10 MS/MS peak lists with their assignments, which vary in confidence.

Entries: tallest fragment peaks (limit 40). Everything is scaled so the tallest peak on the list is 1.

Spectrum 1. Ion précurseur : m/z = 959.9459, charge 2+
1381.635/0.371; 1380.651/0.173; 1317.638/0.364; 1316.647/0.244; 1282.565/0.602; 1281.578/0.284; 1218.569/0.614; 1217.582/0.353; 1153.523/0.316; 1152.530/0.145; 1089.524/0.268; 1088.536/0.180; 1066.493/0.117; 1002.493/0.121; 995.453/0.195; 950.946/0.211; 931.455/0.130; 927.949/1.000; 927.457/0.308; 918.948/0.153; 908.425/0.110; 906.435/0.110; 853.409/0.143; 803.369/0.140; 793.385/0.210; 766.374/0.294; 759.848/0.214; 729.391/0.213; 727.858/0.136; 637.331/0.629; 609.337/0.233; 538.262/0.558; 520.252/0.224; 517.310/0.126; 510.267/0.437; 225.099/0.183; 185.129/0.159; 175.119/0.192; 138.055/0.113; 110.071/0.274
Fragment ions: [(175.12, "y1"), (517.31, "y4"), (793.39, "y6"), (908.43, "y7"), (995.45, "y8"), (1066.49, "y9"), (1153.52, "y10"), (1282.57, "y11"), (1381.64, "y12"), (759.85, "y13++"), (803.37, "y14++"), (185.13, "b2"), (538.26, "b5"), (637.33, "b6"), (766.37, "b7"), (853.41, "b8"), (729.39, "y6-CH4SO"), (931.46, "y8-CH4SO"), (1002.49, "y9-CH4SO"), (1089.52, "y10-CH4SO"), (1218.57, "y11-CH4SO"), (1317.64, "y12-CH4SO"), (520.25, "b5-H2O"), (906.44, "b9-H2O"), (510.27, "a5"), (609.34, "a6"), (927.95, "precursor-CH4SO++"), (950.95, "precursor-H2O++"), (225.10, "int SH"), (110.07, "immonium H")]
Match: LAESHVESASN[Deamidated]M[Oxidation]EQLTR
How sure: 98%
Chemical formula: C77H127N23O32S | Share of listed intensity explained: 81% | From protein: Laminin subunit gamma-2 (LAMC2, Q13753) | Location: 764-780 | Order taken from the database: L1-A2, M12-E13, Q14-T16

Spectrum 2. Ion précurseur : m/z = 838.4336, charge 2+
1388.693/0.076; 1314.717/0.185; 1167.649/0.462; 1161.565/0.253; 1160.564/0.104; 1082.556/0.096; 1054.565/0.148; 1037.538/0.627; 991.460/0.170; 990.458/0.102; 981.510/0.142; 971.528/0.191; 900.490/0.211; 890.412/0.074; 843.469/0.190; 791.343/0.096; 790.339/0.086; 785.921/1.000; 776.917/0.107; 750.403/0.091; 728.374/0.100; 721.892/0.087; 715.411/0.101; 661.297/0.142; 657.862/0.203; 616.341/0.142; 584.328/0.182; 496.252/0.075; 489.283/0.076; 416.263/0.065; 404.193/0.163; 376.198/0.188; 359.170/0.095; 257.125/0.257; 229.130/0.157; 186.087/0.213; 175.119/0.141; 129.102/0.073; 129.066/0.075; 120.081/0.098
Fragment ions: no ion series assigned
Match: unknown

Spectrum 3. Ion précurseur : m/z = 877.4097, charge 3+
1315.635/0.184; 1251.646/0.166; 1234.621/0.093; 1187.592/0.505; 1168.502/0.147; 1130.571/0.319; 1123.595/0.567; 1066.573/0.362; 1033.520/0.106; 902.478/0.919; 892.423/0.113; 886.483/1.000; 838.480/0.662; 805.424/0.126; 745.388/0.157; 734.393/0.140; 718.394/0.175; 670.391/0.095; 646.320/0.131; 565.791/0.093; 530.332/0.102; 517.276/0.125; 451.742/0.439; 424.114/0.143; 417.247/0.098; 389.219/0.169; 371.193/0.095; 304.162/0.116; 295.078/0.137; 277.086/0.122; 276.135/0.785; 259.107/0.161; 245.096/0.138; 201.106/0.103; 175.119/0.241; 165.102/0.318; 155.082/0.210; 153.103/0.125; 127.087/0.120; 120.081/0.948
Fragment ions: [(175.12, "y1"), (304.16, "y2"), (417.25, "y3"), (530.33, "y4"), (734.39, "y6"), (805.42, "y7"), (902.48, "y8"), (451.74, "y8++"), (1033.52, "y9"), (1130.57, "y10"), (565.79, "y10++"), (1187.59, "y11"), (276.14, "b2"), (389.22, "b3"), (517.28, "b4"), (646.32, "b5"), (745.39, "b6"), (1168.50, "b9"), (670.39, "y6-CH4SO"), (838.48, "y8-CH4SO"), (1066.57, "y10-CH4SO"), (1123.60, "y11-CH4SO"), (1251.65, "y12-CH4SO"), (259.11, "b2-NH3"), (127.09, "int GP-CO"), (155.08, "int GP"), (295.08, "int MM[Dioxidation]"), (371.19, "int LQE"), (120.08, "immonium F")]
Match: FQLQEVMM[Dioxidation]EFQGPMPAGM[Oxidation]LIER
How sure: 45%
Other candidates: FQLQEVM[Dioxidation]MEFQGPMPAGM[Oxidation]LIER (prob. 40%)
From protein: Laminin subunit beta-3 (LAMB3, Q13751) | Location: 114-135

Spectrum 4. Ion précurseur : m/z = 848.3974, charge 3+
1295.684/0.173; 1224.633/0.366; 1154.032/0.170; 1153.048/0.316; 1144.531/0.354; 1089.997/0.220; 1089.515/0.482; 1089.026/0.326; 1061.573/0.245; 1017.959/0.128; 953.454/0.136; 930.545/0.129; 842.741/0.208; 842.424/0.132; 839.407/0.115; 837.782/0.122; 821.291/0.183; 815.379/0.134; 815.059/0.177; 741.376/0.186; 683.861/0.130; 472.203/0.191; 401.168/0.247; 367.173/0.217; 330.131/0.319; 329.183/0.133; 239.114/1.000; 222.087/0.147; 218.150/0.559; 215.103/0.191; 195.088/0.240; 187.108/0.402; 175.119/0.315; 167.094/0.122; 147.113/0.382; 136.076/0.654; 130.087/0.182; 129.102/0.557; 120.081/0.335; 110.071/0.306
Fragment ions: [(147.11, "y1"), (218.15, "y2"), (953.45, "y8"), (1153.05, "y21++"), (239.11, "b2"), (367.17, "b3"), (129.10, "y1-H2O"), (130.09, "y1-NH3"), (329.18, "y3-H2O"), (1144.53, "y21-NH3++"), (1090.00, "b20-H2O++"), (110.07, "immonium H"), (136.08, "immonium Y")]
Match: THQGENNGLAN[Ammonia-loss]SIRDSLNEYEAK
How sure: 10%
Other candidates: THQGEN[Ammonia-loss]NGLANSIRDSLNEYEAK (prob. 10%); THQGENN[Ammonia-loss]GLANSIRDSLNEYEAK (prob. 10%)

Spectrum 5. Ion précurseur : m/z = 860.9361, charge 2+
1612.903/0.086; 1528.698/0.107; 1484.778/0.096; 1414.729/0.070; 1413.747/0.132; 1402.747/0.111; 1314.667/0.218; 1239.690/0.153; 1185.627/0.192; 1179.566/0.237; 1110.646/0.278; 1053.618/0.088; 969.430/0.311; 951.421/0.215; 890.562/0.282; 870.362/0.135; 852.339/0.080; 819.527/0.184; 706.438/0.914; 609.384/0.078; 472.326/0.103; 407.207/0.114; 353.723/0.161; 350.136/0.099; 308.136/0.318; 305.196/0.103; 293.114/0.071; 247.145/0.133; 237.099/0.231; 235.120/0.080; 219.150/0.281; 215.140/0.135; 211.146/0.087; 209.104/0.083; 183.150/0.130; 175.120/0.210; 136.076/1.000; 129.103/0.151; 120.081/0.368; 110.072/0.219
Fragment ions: [(175.12, "y1"), (1185.63, "y11"), (1314.67, "y12"), (1413.75, "y13"), (1484.78, "y14"), (237.10, "b2"), (308.14, "b3"), (407.21, "b4"), (209.10, "a2"), (110.07, "immonium H")]
Match: [Formyl]-AHAVEGQVEDVVGNLR
How sure: 35%

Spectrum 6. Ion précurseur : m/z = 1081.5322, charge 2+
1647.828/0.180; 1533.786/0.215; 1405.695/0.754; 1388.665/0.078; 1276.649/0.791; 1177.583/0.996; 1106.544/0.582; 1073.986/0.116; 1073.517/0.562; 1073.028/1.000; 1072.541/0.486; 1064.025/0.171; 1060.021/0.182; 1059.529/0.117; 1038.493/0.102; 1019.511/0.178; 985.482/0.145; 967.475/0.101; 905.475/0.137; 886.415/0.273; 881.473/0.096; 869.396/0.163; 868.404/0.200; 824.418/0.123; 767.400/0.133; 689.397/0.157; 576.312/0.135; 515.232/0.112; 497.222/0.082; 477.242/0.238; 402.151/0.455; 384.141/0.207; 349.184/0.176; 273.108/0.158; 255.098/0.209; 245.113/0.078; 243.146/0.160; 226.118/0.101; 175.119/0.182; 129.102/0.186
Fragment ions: [(175.12, "y1"), (349.18, "y3"), (477.24, "y4"), (576.31, "y5"), (689.40, "y6"), (905.48, "y8"), (1019.51, "y9"), (1106.54, "y10"), (1177.58, "y11"), (1276.65, "y12"), (1405.70, "y13"), (1533.79, "y14"), (767.40, "y14++"), (1647.83, "y15"), (824.42, "y15++"), (273.11, "b2"), (402.15, "b3"), (515.23, "b4"), (886.42, "b7"), (985.48, "b8"), (1388.67, "y13-NH3"), (255.10, "b2-H2O"), (384.14, "b3-H2O"), (497.22, "b4-H2O"), (868.40, "b7-H2O"), (869.40, "b7-NH3"), (967.48, "b8-H2O"), (245.11, "a2"), (1073.03, "precursor-NH3++"), (243.15, "int NK")]
Match: [Acetyl]-TEELNKEVASNSELVQSSR
How sure: 85%
Chemical formula: C88H148N26O37 | Share of listed intensity explained: 80% | From protein: Keratin, type I cytoskeletal 16 (KRT16, P08779) | Location: 312-330 | Order taken from the database: T1-E2, S12-E13

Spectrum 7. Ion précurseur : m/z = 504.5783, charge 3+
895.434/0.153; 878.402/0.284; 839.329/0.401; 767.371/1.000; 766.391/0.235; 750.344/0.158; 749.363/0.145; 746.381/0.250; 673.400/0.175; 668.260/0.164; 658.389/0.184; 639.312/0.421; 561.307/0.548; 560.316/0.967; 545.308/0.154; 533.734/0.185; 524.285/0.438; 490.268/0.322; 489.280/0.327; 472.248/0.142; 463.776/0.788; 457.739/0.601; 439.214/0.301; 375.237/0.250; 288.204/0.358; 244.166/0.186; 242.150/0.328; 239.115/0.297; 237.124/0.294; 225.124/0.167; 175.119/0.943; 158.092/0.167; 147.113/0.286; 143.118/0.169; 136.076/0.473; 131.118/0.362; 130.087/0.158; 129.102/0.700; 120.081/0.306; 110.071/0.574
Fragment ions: [(175.12, "y1"), (288.20, "y2"), (375.24, "y3"), (489.28, "y4"), (560.32, "y5"), (673.40, "y6"), (239.12, "b2"), (668.26, "b6"), (839.33, "b8"), (158.09, "y1-NH3"), (472.25, "y4-NH3"), (242.15, "int GLA"), (110.07, "immonium H")]
Match: THQGEN[Deamidated]NGLANSIR
How sure: 65%
Other candidates: THQ[Deamidated]GENNGLANSIR (prob. 15%); THQGENN[Deamidated]GLANSIR (prob. 15%)
From protein: Laminin subunit alpha-3 (LAMA3, Q16787) | Location: 2012-2025

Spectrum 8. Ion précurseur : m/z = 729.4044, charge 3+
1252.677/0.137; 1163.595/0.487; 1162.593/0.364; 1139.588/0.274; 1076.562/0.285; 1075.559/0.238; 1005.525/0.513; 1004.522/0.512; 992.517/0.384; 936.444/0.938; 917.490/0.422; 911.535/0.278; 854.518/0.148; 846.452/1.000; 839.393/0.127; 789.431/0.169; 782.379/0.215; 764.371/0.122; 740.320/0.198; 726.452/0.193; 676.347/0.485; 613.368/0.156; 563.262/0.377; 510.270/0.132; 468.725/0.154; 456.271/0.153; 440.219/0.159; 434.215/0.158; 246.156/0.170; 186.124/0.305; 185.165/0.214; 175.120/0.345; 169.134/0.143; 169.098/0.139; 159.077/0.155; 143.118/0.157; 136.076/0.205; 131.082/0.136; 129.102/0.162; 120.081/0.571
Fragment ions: [(175.12, "y1"), (434.22, "y3"), (563.26, "y4"), (676.35, "y5"), (789.43, "y6"), (846.45, "y7"), (917.49, "y8"), (1004.52, "y9"), (1075.56, "y10"), (1162.59, "y11"), (613.37, "b5"), (726.45, "b6"), (854.52, "b7"), (911.54, "b8"), (456.27, "b8++"), (185.17, "a2"), (131.08, "int SA-CO"), (159.08, "int SA"), (1005.53, "y9 13C"), (1076.56, "y10 13C"), (1163.60, "y11 13C")]
Match: LVK[Carbamidomethyl]SQLQGLSASAGLLEQMR
How sure: 55%
Other candidates: [Carbamidomethyl]-LVKSQLQGLSASAGLLEQMR (prob. 15%)

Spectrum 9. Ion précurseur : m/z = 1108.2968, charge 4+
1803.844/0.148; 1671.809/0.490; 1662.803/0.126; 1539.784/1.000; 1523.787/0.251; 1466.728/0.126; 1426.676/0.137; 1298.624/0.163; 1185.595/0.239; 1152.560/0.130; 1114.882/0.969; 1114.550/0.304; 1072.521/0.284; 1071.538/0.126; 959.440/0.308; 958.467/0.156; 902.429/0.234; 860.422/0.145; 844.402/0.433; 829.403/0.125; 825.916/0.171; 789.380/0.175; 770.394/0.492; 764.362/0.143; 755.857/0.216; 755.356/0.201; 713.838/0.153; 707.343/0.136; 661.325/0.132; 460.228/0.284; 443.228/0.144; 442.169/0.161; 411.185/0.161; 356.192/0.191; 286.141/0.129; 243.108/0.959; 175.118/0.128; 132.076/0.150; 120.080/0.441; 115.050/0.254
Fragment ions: [(175.12, "y1"), (707.34, "y5"), (844.40, "y6"), (1072.52, "y8"), (1185.60, "y9"), (1539.78, "y13"), (770.39, "y13++"), (1114.55, "y29+++"), (115.05, "b2"), (243.11, "b3"), (356.19, "b4"), (460.23, "y3-H2O"), (825.92, "y14-NH3++"), (1662.80, "y29-NH3++"), (902.43, "b9-NH3"), (958.47, "b10-H2O"), (1071.54, "b11-H2O"), (286.14, "int DLG"), (411.19, "int PPTD"), (661.33, "int PPTDHL"), (120.08, "immonium F"), (1114.88, "y29+++ 13C")]
Match: GGQLSFTDLGLPPTDHLQASFGFQTFQPSGILLDHQTW[Oxidation]TR
How sure: 35%

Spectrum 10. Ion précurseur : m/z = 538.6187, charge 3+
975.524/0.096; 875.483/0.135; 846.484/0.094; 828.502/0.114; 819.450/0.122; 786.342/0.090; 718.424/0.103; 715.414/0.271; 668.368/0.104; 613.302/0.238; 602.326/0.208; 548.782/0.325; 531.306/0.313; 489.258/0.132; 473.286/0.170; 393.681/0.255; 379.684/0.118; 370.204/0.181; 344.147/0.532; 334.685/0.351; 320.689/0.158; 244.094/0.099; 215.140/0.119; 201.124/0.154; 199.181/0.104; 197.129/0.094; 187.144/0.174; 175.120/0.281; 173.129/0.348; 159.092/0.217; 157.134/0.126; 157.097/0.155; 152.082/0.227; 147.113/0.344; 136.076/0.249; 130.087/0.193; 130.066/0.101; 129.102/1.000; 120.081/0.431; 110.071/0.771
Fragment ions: [(175.12, "y1"), (473.29, "y5"), (602.33, "y6"), (715.41, "y7"), (828.50, "y8"), (344.15, "b6++"), (393.68, "b7++"), (152.08, "a1"), (110.07, "immonium H")]
Match: [Acetyl]-HPSAHDVILEGAGLR
How sure: 25%

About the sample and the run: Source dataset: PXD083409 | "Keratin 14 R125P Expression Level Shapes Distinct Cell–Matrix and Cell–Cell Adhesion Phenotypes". The biological source of the sample is Homo sapiens. The study asks how the expression level of the dominant keratin 14 R125P mutation, which causes epidermolysis bullosa simplex, reshapes the adhesome and matrisome. Integrin adhesion complexes were isolated from isogenic human keratinocyte lines expressing defined ratios of wild-type and mutant K14 and quantified by label-free spectral-count proteomics. Proteolytic enzyme: trypsin. Instrument | Q Exactive HF.